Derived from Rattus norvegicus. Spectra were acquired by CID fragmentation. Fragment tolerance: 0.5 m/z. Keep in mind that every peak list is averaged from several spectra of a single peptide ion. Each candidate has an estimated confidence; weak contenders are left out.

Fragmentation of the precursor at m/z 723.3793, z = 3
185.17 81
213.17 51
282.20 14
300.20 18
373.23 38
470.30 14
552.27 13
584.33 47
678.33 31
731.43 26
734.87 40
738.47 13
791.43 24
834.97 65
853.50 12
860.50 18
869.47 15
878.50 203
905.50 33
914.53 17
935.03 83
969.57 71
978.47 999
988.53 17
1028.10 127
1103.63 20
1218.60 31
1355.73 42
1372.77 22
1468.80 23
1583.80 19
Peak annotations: 373.23 -> y3; 584.33 -> y5; 731.43 -> y6; 860.50 -> y7; 988.53 -> y8; 1103.63 -> y9; 1218.60 -> y10; 1355.73 -> y11; 678.33 -> y11++; 1468.80 -> y12; 734.87 -> y12++; 791.43 -> y13++; 834.97 -> y14++; 878.50 -> y15++; 935.03 -> y16++; 978.47 -> y17++; 1028.10 -> y18++; 213.17 -> b2; 300.20 -> b3; 969.57 -> y17-H2O++; 185.17 -> a2
Rank 1: IVSLSSILHDDKEFPNPEK
How sure: 0.99
Runners-up: none close
Source protein: Cytochrome P450 2C11 (Cyp2c11, P08683)
Protein positions: 388-406
Species: Rattus norvegicus
Order not shown by the fragments: P15-N16, P17-K19